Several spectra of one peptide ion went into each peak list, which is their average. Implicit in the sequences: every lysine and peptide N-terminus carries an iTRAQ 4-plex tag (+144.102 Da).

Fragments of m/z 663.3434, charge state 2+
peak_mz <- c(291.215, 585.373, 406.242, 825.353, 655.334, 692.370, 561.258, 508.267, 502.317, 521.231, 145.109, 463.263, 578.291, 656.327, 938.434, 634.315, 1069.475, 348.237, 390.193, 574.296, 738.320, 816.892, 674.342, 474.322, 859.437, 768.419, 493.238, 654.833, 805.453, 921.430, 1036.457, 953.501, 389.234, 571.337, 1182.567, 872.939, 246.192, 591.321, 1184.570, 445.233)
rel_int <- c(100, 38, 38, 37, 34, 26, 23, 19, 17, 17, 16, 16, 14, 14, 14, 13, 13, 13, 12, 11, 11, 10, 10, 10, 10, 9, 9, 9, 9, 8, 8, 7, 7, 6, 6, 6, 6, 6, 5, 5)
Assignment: MNMITQGDK 0.99
Mods: only the fixed ones | Chemical formula: C49[13C]6H96N14[15N]2O17S2 | Calculated monoisotopic mass: 1324.6723 Da | Cleavages seen: 7 of 8 | Species: Plasmodium falciparum | Residues whose order the peaks leave open: M1-N2
Matched peaks:
145.109: cleaved tag
291.215: y1
390.193: b2
406.242: y2
463.263: y3
493.238: a3
521.231: b3
574.296: y4-NH3
591.321: y4
634.315: b4
654.833: p-NH3 2+
692.370: y5
805.453: y6

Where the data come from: Sample source (organism): Plasmodium falciparum. The method of fragmentation was HCD.